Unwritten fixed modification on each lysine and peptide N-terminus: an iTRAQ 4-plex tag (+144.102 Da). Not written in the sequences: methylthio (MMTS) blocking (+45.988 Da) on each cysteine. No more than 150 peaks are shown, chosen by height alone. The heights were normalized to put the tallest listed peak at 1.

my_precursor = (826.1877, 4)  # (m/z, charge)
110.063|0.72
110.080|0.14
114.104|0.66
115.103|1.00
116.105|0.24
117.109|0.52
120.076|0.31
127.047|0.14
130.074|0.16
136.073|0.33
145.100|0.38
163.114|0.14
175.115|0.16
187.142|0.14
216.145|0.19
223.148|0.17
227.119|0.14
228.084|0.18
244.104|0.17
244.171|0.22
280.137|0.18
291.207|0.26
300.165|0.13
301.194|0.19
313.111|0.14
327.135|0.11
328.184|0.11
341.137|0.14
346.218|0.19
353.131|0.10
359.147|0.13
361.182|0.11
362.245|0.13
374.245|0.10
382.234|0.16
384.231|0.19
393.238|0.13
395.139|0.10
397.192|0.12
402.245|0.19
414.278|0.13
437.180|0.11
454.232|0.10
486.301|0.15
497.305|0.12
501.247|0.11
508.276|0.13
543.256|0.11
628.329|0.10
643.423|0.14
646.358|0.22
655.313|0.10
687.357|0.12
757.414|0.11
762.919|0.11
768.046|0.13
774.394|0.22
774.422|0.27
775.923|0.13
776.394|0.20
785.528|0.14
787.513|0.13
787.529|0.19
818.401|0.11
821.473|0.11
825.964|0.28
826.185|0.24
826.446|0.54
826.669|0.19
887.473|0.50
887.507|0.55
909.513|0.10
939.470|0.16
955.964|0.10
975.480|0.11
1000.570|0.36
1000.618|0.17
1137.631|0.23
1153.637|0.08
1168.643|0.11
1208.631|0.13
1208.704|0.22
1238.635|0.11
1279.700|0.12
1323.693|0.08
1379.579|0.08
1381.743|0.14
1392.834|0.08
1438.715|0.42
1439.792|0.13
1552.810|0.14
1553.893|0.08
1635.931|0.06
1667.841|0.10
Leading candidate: AVSLKPCYEGGINGGEIAAHILQETAIGR
Chance of being right: 90%
Next best: nothing close
Mods: only the fixed ones | Calculated mass: 3300.7202 Da | Precursor mass error: +0.4 ppm | Matched intensity: 35% | Bonds covered: 10 of 28 | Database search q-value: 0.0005 | Residues whose order the peaks leave open: V2-S3, L4-K5, P6-I12, N13-I17, E24-R29
Identified fragments: y6 at 646.36, y7 +Q at 774.42, y8 +L at 887.51, y9 +I at 1000.57, y10 +H at 1137.63, y12 +AA at 1279.70, b1 +A at 216.15, b3 +VS at 402.25, b5 +LK at 787.53, b12 at 1552.81, b20^3+ at 768.05, y6-H2O at 628.33, b3-H2O at 384.23, b7-H2O^2+ at 508.28, a3 at 374.25, prec^4+ at 826.19, internal AAH at 280.14, Y immonium at 136.07, reporter ion at 114.10, reporter ion at 115.10, reporter ion at 116.11, reporter ion at 117.11

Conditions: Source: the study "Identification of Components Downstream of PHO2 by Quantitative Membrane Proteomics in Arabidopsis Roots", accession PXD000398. Sample species: Arabidopsis thaliana. The sample: material: root; fraction: SCX fraction 48. The enzyme used for digestion was trypsin. Tandem mass spectra were obtained on TripleTOF 5600.